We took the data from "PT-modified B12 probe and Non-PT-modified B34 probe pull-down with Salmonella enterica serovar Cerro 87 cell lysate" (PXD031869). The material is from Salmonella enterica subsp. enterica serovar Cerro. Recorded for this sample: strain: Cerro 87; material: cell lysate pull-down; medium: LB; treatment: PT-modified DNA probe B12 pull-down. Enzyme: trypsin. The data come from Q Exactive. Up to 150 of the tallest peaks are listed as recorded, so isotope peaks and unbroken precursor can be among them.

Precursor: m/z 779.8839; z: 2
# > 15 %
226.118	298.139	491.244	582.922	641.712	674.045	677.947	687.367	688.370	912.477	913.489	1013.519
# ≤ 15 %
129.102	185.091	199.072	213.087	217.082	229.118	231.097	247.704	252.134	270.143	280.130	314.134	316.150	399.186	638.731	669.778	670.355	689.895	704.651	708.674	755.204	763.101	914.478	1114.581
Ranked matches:
#1 ESVETTPQPVNTEK	99%
Modified residues: none | Molecular formula: C65H107N17O27 | Calculated monoisotopic mass: 1557.7522 Da | Mass error: +0.7 ppm | Share of listed intensity explained: 65% | Cleavages seen: 7 of 13 | Organism: Salmonella enterica | Residues the ladder does not order: E1-S2, P7-Q8, P9-V10, N11-K14
Annotation:
y8 912.477
y6 687.367
y8 M+1 913.489
y6 M+1 688.370
b3-18 298.139
internal-PQ 226.118
y4 491.244
y9 1013.519
b2 217.082
y1-18 129.102
b2-18 199.072
internal-VE 229.118
y10 1114.581
b3 316.150
internal-ET-18 213.087
internal-ET 231.097